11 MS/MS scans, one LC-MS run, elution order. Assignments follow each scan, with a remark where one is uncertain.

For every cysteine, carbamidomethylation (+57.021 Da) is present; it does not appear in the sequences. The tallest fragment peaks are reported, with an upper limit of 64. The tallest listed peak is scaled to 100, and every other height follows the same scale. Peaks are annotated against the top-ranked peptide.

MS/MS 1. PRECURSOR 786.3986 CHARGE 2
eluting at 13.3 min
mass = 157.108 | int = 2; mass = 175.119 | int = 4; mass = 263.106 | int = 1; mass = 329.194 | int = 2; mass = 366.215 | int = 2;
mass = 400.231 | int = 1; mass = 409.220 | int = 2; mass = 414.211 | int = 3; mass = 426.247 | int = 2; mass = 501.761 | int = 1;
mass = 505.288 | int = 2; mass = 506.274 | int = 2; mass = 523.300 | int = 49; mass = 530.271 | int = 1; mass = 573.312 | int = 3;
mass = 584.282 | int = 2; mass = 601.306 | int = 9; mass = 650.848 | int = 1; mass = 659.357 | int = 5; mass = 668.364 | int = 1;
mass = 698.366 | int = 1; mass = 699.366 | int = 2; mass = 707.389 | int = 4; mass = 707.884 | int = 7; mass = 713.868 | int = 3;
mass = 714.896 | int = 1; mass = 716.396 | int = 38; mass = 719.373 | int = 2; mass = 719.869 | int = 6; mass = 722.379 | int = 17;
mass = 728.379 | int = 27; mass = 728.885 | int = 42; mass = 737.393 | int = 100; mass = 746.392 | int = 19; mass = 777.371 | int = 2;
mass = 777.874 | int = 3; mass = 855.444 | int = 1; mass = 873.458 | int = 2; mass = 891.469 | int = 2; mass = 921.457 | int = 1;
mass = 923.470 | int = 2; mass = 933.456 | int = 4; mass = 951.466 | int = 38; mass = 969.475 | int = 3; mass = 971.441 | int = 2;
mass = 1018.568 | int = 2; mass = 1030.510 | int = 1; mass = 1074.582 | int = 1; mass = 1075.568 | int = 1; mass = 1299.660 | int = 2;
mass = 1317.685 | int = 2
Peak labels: no ion series assigned
Candidate peptides: unassigned

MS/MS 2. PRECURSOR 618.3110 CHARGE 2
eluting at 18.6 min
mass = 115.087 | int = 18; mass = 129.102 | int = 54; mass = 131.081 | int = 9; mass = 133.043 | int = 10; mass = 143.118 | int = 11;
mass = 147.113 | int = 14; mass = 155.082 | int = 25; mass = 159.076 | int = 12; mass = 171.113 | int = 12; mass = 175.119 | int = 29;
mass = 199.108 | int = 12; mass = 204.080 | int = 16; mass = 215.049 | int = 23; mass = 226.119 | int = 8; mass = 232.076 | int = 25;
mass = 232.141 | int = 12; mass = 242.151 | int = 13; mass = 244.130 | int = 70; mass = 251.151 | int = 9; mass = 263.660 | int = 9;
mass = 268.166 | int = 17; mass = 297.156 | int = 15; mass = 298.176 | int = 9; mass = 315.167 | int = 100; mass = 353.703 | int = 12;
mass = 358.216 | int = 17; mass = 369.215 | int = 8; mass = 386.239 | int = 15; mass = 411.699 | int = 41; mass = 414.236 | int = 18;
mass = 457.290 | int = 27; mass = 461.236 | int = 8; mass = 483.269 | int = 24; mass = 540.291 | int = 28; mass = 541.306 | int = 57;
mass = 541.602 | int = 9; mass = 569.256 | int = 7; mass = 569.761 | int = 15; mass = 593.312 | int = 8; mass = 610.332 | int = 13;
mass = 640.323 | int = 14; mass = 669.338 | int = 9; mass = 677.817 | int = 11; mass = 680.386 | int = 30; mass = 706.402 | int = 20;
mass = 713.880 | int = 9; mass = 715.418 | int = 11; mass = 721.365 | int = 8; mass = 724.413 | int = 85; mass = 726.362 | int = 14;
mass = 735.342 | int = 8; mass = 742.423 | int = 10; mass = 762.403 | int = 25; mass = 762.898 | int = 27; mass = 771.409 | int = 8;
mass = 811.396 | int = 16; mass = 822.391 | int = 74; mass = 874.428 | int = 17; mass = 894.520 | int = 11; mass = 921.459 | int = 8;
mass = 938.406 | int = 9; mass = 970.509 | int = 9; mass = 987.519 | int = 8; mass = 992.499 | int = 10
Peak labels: [(143.12, "VA-28 internal"), (171.11, "VA internal"), (175.12, "y1"), (199.11, "PT internal"), (226.12, "b3-18"), (232.14, "y2"), (244.13, "b3"), (268.17, "AVP internal"), (297.16, "b4-18"), (298.18, "VPT internal"), (315.17, "b4"), (369.22, "AVPT internal"), (386.24, "a5"), (411.70, "y7^2+"), (414.24, "b5"), (457.29, "y4"), (461.24, "y8^2+"), (724.41, "y7-98"), (822.39, "y7"), (894.52, "y9-98"), (921.46, "y8"), (992.50, "y9")]
Candidate peptides:
* SGVAVPTS(+79.97)PKGR, 95%
Bond coverage: 6 of 11 | Stretches of unproven order: S1-V3, P6-S8, P9-K10

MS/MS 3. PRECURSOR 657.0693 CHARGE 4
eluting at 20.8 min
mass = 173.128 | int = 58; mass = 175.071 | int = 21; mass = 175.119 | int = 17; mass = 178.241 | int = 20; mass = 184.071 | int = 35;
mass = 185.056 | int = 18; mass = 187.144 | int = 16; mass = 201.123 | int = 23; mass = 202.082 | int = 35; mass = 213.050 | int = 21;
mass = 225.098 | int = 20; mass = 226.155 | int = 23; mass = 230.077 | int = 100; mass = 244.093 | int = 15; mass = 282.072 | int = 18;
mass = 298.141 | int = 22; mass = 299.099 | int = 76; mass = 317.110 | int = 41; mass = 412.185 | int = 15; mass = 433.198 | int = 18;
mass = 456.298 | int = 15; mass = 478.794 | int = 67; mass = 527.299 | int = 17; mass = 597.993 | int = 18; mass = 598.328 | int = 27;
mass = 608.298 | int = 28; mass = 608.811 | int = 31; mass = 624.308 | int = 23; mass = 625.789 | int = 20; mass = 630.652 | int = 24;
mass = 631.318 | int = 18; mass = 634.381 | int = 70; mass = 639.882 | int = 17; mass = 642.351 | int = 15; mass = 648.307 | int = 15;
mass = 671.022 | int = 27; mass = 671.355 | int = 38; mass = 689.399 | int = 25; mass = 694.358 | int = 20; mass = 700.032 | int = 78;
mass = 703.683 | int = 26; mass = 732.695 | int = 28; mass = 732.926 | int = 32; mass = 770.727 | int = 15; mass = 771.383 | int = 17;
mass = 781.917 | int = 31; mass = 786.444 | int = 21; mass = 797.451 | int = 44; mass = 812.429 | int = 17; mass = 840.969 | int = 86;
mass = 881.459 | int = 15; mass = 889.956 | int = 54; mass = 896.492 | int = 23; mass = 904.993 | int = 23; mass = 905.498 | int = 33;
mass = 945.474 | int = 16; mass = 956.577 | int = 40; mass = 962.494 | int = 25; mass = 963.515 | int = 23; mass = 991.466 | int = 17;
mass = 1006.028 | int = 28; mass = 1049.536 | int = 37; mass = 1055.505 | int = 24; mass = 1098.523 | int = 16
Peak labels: [(173.13, "SL-28 internal"), (175.07, "SS internal"), (201.12, "SL internal"), (202.08, "a2"), (213.05, "b2-17"), (226.16, "y2-18"), (230.08, "b2"), (244.09, "DQ internal"), (299.10, "b3-18"), (317.11, "b3"), (412.19, "b4-18"), (478.79, "y8^2+"), (634.38, "y5"), (639.88, "y11-98^2+"), (703.68, "y18^3+"), (732.70, "y19^3+"), (732.93, "y13-98^2+"), (781.92, "y13^2+"), (797.45, "y14-98^2+"), (840.97, "y15-98^2+"), (881.46, "y15-17^2+"), (889.96, "y15^2+"), (904.99, "y16-98^2+"), (905.50, "y16-98^2+ 13C"), (945.47, "y16-17^2+"), (956.58, "y8"), (1006.03, "y18-98^2+"), (1049.54, "y19-98^2+"), (1098.52, "y19^2+")]
Candidate peptides:
* NDSLSSDQSESVRPS(+79.97)PPKPHRPK, 95%
Bond coverage: 8 of 22 | Stretches of unproven order: N1-D2, S6-Q8, S9-E10, S11-S15, P16-K18, P19-K23

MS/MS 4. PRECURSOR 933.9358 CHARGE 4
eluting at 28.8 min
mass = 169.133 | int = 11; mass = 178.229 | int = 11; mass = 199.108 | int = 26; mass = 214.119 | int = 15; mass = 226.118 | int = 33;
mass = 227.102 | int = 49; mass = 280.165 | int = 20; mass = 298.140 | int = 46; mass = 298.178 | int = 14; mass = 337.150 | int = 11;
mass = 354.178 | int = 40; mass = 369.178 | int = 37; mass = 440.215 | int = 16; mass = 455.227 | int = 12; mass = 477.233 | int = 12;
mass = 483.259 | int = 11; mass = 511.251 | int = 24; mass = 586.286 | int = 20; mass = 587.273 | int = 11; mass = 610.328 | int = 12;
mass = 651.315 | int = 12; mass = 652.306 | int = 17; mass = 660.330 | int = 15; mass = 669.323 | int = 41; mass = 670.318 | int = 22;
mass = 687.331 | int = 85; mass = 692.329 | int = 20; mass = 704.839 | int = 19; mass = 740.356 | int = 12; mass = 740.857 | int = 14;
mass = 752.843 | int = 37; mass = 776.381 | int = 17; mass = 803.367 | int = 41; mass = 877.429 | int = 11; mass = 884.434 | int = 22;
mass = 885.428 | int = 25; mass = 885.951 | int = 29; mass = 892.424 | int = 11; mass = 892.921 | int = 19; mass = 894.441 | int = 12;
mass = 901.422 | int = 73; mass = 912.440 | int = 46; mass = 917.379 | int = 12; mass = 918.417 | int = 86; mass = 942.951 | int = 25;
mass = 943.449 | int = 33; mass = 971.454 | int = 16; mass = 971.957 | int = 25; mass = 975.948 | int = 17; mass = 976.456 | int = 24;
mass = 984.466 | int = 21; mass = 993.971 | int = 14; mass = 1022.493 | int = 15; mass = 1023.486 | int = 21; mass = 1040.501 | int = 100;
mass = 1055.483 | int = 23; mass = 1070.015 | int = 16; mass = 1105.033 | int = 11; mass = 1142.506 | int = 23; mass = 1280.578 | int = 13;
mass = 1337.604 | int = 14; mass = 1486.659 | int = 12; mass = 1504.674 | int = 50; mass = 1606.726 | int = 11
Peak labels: [(199.11, "TP internal"), (214.12, "AAA internal"), (226.12, "PQ internal"), (227.10, "PE internal"), (280.17, "PVT-18 internal"), (298.14, "PEA internal"), (298.18, "PVT internal"), (354.18, "PQQ internal"), (369.18, "PEAA internal"), (440.22, "b4-17"), (455.23, "TPQQ internal"), (477.23, "y4"), (511.25, "PEAAAA internal"), (586.29, "b5"), (587.27, "PAGHSH internal"), (651.32, "PQQPEA internal"), (669.32, "b12^2+"), (687.33, "b6"), (692.33, "y6"), (704.84, "b13^2+"), (740.36, "b14^2+"), (740.86, "b14^2+ 13C"), (752.84, "y14^2+"), (803.37, "y15^2+"), (892.42, "y17-18^2+"), (892.92, "y17-17^2+"), (894.44, "b8-18"), (901.42, "y17^2+"), (912.44, "b8"), (918.42, "y8"), (942.95, "y18-98^2+"), (943.45, "y18-98^2+ 13C"), (971.45, "b28^3+"), (1022.49, "b9-18"), (1023.49, "b9-17"), (1040.50, "b9"), (1055.48, "y9"), (1142.51, "y10"), (1486.66, "y14-18"), (1504.67, "y14")]
Candidate peptides:
* KAQEETPQQPEAAAAVTT(+79.97)PVTPAGHSHPETNSNEK, 95%
Bond coverage: 16 of 34 | Stretches of unproven order: K1-E5, P7-Q8, P10-A12, A15-T18, P19-V20, P22-H25, T30-N31, S32-K35

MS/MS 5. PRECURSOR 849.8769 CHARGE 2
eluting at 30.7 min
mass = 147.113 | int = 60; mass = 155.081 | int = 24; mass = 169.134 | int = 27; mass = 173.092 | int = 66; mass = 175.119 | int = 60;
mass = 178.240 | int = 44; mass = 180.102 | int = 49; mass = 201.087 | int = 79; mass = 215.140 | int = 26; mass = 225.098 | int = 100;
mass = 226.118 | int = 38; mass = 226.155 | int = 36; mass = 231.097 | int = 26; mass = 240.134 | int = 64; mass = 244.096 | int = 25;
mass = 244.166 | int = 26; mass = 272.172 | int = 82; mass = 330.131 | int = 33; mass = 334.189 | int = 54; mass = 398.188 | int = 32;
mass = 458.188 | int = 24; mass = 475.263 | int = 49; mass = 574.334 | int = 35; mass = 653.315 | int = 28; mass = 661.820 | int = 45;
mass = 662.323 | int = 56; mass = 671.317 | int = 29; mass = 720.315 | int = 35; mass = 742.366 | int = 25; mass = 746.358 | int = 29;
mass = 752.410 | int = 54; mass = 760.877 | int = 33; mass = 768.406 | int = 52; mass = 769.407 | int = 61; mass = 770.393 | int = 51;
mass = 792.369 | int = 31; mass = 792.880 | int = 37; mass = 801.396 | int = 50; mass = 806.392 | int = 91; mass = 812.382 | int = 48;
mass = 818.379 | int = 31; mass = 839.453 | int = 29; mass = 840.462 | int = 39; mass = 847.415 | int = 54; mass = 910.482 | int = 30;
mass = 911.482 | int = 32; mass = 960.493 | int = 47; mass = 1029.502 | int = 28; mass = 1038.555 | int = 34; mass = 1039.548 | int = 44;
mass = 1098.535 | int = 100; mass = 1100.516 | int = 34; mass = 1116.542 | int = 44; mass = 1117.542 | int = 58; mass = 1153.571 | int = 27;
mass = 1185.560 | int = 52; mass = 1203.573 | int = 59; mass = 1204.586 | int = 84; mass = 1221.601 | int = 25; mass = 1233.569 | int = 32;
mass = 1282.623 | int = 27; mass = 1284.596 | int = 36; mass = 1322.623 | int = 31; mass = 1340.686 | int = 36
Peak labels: [(175.12, "y1"), (272.17, "y2"), (334.19, "b3-64"), (398.19, "b3"), (746.36, "y6"), (847.42, "y7"), (960.49, "y8"), (1029.50, "y9-98"), (1116.54, "y10-98"), (1117.54, "y10-98 13C"), (1203.57, "y11-98"), (1204.59, "y11-98 13C")]
Candidate peptides:
* LM(+15.99)HSSS(+79.97)LTNSCIPR, 70%
* LM(+15.99)HSS(+79.97)SLTNSCIPR, 20%
* LM(+15.99)HS(+79.97)SSLTNSCIPR, 5%
The doubt is over which residue is modified.

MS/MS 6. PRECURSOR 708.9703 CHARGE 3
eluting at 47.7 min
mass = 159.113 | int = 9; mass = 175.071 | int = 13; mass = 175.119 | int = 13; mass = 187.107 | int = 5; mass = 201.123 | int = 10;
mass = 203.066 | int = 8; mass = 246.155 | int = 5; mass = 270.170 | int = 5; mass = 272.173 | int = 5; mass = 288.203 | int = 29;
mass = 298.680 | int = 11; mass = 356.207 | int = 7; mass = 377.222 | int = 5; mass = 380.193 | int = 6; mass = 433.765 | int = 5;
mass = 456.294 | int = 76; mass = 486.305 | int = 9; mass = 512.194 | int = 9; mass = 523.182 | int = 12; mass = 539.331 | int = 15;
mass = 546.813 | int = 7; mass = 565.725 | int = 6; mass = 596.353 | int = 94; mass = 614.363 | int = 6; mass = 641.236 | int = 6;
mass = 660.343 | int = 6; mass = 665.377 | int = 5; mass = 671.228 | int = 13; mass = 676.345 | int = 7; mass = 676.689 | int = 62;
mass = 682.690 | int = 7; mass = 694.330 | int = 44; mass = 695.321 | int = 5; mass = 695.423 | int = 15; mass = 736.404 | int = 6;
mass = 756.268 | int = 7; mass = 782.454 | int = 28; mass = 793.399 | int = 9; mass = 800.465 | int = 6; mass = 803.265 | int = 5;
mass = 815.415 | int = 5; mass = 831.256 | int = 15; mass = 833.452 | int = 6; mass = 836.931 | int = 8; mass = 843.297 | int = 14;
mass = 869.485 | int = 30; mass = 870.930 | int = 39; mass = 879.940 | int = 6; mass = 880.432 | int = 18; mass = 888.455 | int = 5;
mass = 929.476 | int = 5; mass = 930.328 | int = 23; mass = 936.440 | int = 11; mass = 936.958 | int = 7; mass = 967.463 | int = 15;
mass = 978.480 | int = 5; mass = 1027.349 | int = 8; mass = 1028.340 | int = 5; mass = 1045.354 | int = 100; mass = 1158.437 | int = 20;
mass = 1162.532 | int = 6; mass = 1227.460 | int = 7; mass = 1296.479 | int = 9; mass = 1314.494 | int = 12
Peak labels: [(159.11, "SV-28 internal"), (175.07, "a2"), (175.12, "y1"), (187.11, "SV internal"), (201.12, "IS internal"), (203.07, "b2"), (246.16, "y2"), (270.17, "y5-98^2+"), (298.68, "y6-98^2+"), (456.29, "y4"), (512.19, "HCVD internal"), (523.18, "b9^2+"), (539.33, "y5-98"), (596.35, "y6-98"), (671.23, "b6"), (694.33, "y6"), (695.42, "y7-98"), (782.45, "y8-98"), (793.40, "y7"), (803.27, "a7"), (831.26, "b7"), (869.49, "y9-98"), (880.43, "y8"), (930.33, "b8"), (967.46, "y9"), (1027.35, "b9-18"), (1045.35, "b9"), (1158.44, "b10"), (1227.46, "b11-18"), (1314.49, "b12-18")]
Candidate peptides:
* DSSDEHCVDISSVGT(+79.97)PLAR, 99%
Bond coverage: 12 of 18 | Stretches of unproven order: D1-S2, S3-H6, G14-T15, P16-L17

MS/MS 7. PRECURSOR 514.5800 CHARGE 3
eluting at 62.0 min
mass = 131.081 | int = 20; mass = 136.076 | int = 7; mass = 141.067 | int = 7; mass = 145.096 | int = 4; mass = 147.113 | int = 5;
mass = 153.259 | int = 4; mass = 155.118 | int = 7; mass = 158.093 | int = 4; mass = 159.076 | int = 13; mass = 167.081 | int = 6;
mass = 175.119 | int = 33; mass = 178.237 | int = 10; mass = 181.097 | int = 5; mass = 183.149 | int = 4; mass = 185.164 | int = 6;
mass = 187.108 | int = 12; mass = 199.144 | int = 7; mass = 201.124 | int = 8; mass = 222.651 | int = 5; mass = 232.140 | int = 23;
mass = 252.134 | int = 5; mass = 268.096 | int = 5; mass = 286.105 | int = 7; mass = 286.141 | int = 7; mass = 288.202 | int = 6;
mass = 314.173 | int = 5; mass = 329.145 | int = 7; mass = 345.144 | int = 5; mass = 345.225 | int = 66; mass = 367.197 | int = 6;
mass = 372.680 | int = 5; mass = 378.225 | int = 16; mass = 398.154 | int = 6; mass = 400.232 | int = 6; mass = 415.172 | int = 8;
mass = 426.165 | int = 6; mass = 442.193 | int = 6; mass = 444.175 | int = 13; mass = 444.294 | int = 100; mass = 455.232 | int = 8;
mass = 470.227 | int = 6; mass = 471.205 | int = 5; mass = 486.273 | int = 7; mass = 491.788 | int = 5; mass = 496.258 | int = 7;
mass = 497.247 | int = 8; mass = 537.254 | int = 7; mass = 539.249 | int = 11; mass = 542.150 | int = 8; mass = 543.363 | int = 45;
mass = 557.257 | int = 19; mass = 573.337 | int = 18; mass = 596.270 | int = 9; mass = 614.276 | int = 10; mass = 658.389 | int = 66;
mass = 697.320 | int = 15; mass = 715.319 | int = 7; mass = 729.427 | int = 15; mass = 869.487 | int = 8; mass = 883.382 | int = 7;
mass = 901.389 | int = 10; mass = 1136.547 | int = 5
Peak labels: [(131.08, "a2"), (141.07, "b2-18"), (158.09, "y1-17"), (159.08, "b2"), (175.12, "y1"), (199.14, "VV internal"), (222.65, "y4^2+"), (232.14, "y2"), (286.14, "DLG internal"), (314.17, "DVV internal"), (329.15, "b4-98"), (345.23, "y3"), (444.18, "b5-98"), (444.29, "y4"), (491.79, "y10-18^2+"), (542.15, "b5"), (543.36, "y5"), (557.26, "b6-98"), (614.28, "b7-98"), (658.39, "y6"), (715.32, "b8-98"), (729.43, "y7"), (869.49, "y9-18"), (901.39, "b10-98")]
Candidate peptides:
* SAS(+79.97)TDLGTADVVLGR, 60%
* SAST(+79.97)DLGTADVVLGR, 30%
* S(+79.97)ASTDLGTADVVLGR, 5%
The doubt is over which residue is modified.

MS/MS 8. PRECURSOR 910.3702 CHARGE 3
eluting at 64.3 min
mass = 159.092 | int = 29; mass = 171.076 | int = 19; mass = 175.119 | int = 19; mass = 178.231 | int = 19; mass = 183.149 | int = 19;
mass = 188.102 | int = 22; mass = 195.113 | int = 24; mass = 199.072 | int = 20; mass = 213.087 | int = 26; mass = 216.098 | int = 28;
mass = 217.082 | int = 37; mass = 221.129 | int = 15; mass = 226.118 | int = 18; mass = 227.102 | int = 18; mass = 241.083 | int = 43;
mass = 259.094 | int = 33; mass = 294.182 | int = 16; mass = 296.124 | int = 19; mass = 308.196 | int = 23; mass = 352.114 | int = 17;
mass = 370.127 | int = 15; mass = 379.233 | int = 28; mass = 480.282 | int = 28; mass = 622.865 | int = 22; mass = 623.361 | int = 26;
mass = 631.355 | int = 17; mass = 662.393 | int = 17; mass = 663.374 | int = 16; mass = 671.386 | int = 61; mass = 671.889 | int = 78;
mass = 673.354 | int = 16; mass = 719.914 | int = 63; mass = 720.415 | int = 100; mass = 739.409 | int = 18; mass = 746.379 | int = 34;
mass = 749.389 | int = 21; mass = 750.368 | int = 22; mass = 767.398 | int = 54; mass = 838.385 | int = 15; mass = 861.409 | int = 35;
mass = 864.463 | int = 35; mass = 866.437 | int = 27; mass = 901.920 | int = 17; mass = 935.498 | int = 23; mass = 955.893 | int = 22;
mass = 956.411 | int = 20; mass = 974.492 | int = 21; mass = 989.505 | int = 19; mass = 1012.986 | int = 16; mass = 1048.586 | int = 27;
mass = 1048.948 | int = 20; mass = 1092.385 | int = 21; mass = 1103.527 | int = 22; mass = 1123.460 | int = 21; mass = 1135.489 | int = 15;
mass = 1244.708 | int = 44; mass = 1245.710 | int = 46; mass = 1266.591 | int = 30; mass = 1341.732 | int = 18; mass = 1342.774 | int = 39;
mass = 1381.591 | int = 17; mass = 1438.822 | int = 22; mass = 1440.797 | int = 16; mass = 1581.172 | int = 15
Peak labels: [(159.09, "imm. W"), (188.10, "a2"), (199.07, "b2-17"), (216.10, "b2"), (631.36, "y5"), (746.38, "y6"), (861.41, "y7"), (955.89, "y16-98^2+"), (974.49, "y8"), (1048.95, "y17-98^2+"), (1103.53, "y9"), (1266.59, "y10")]
Candidate peptides:
* NTFTAWSEEDS(+79.97)DYEIDDRDVNK, 45%
* NTFTAWS(+79.97)EEDSDYEIDDRDVNK, 40%
The doubt is over which residue is modified.

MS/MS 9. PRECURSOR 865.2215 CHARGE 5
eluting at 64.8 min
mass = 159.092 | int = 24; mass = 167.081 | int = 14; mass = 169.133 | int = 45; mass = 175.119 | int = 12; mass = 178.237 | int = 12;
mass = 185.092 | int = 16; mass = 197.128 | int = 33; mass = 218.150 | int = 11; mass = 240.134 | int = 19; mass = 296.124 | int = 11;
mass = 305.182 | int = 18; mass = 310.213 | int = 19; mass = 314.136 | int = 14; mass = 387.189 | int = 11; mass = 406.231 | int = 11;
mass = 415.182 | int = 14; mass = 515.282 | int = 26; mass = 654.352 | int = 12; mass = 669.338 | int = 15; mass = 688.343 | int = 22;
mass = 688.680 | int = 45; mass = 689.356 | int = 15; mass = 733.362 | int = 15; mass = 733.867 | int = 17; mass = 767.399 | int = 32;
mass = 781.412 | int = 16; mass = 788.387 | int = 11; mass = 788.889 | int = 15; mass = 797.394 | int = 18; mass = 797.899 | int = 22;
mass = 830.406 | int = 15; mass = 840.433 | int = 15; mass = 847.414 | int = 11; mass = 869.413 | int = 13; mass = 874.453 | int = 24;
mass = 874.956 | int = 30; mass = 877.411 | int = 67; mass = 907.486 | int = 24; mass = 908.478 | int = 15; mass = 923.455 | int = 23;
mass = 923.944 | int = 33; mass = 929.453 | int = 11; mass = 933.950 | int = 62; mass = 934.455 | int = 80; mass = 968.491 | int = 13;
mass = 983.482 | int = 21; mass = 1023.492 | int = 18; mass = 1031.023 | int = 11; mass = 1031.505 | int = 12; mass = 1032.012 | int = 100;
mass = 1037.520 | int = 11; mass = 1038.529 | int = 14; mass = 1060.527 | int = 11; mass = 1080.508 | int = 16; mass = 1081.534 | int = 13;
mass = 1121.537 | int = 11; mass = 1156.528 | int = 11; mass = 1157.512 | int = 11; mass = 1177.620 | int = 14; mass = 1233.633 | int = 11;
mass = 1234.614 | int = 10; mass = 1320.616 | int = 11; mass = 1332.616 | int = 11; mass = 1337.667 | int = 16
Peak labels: [(159.09, "imm. W"), (169.13, "PV-28 internal"), (185.09, "b3-18^2+"), (197.13, "PV internal"), (218.15, "y2"), (240.13, "b2-18"), (296.12, "PSE-18 internal"), (305.18, "y3"), (310.21, "PVL internal"), (314.14, "PSE internal"), (387.19, "b3"), (406.23, "y4"), (415.18, "PSET internal"), (515.28, "b4"), (654.35, "y6"), (669.34, "y13^2+"), (688.34, "y19^3+"), (688.68, "y19^3+ 13C"), (733.36, "y14^2+"), (733.87, "y14^2+ 13C"), (781.41, "b14-98^2+"), (788.39, "y15-18^2+"), (788.89, "y15-17^2+"), (797.39, "y15^2+"), (797.90, "y15^2+ 13C"), (830.41, "b14^2+"), (840.43, "b7"), (874.45, "b15-98^2+"), (874.96, "b15-98^2+ 13C"), (877.41, "y16^2+"), (907.49, "y9"), (923.46, "b15^2+"), (933.95, "y17^2+"), (934.46, "y17^2+ 13C"), (968.49, "b8"), (983.48, "y18^2+"), (1023.49, "y19-17^2+"), (1031.02, "b18-98^2+"), (1032.01, "y19^2+"), (1037.52, "b9-98"), (1038.53, "b9-98 13C"), (1081.53, "b19-98^2+"), (1121.54, "b19-18^2+"), (1177.62, "y12"), (1233.63, "b11-98"), (1320.62, "y13-17"), (1337.67, "y13")]
Candidate peptides:
* KEEKPEVQS(+79.97)PVKAEWPSETPVLCQQCGGRPGVTFTSAK, 99%
Bond coverage: 19 of 37 | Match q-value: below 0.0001 | Stretches of unproven order: K1-E3, P5-V7, S9-E14, P16-T19, G27-R29, P30-V32, T33-F34, A37-K38

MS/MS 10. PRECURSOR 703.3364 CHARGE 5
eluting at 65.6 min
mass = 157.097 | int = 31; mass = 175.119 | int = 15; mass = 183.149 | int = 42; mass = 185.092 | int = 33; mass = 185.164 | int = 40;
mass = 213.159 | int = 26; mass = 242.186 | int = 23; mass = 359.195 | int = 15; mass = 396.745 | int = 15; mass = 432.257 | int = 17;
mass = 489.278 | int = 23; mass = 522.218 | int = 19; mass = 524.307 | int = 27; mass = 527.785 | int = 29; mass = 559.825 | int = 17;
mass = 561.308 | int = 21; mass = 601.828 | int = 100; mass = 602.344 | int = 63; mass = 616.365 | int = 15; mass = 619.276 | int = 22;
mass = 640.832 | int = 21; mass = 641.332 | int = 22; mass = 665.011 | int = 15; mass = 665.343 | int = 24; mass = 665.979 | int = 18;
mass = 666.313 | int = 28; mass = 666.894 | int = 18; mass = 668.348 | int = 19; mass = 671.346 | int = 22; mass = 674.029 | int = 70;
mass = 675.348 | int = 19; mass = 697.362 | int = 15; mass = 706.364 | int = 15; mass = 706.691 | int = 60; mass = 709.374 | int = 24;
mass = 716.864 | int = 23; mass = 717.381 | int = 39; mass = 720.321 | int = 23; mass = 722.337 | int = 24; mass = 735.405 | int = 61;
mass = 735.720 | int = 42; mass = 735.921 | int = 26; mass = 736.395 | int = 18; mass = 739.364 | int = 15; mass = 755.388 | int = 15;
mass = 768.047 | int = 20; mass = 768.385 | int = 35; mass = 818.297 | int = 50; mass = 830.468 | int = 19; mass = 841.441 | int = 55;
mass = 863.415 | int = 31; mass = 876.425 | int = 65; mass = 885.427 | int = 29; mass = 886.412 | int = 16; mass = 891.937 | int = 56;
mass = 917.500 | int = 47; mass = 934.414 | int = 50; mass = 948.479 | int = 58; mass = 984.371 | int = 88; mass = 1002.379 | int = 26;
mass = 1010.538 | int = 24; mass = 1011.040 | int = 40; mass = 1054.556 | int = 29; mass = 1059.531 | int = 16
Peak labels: [(175.12, "y1"), (396.75, "y7^2+"), (524.31, "y10^2+"), (559.83, "y11^2+"), (616.37, "y12^2+"), (666.89, "y13^2+"), (706.36, "y20^3+"), (720.32, "b7-98"), (818.30, "b7"), (984.37, "b9-18"), (1002.38, "b9")]
Candidate peptides:
* TPS(+79.97)PPEEPSPLPSPTAS(+79.97)PNHTLAPASPAPVRPR, 25%
* TPS(+79.97)PPEEPSPLPS(+79.97)PTASPNHTLAPASPAPVRPR, 15%
* T(+79.97)PSPPEEPSPLPSPTAS(+79.97)PNHTLAPASPAPVRPR, 15%
* T(+79.97)PSPPEEPSPLPS(+79.97)PTASPNHTLAPASPAPVRPR, 10%
The doubt is over which residue is modified.

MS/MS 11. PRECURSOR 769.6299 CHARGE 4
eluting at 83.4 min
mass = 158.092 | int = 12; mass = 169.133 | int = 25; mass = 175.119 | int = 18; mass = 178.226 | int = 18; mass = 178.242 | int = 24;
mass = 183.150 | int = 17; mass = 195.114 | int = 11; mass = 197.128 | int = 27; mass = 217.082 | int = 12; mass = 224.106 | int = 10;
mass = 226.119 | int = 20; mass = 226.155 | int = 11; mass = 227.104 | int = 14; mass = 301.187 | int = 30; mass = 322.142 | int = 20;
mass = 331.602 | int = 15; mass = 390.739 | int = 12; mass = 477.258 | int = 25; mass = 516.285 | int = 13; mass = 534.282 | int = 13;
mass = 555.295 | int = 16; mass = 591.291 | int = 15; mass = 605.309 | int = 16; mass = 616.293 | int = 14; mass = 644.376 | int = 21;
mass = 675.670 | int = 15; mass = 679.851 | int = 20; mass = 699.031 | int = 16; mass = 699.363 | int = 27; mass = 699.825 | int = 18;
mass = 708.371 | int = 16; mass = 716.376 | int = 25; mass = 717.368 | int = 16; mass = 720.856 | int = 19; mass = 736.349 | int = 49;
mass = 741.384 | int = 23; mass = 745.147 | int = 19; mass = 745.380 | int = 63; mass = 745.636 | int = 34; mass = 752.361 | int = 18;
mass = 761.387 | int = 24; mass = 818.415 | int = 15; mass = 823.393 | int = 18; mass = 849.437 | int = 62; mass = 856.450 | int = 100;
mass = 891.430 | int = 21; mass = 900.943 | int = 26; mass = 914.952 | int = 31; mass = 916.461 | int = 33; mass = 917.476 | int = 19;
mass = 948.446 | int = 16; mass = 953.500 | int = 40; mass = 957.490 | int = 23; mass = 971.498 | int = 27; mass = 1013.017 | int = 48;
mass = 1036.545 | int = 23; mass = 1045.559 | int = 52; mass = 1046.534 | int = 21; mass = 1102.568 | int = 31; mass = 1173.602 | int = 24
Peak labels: [(158.09, "a2"), (175.12, "y1"), (477.26, "y8^2+"), (644.38, "y5"), (699.83, "b11^2+"), (741.38, "y6-18"), (856.45, "y7"), (914.95, "b15^2+"), (917.48, "y15^2+"), (953.50, "y8"), (971.50, "b16^2+"), (1013.02, "b17-98^2+"), (1036.55, "y9-98")]
Candidate peptides:
* NAENFDRFFTRHPPVLT(+79.97)PPDQEVIR, 90%
Bond coverage: 8 of 24 | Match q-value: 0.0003 | Stretches of unproven order: N1-T10, H12-V15, P19-D20, Q21-I24

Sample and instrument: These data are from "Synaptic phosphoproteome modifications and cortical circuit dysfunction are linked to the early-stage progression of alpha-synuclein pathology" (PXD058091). Taxonomy: Mus musculus. The sample: strain: C57; material: sensorimotor cortex homogenate; treatment: monomeric alpha-synuclein (control); time: 3 months post-injection; extract: phosphopeptide enrichment (PolyMAC). The digest was prepared with trypsin. Instrument and fragmentation method: Orbitrap Fusion Lumos, HCD.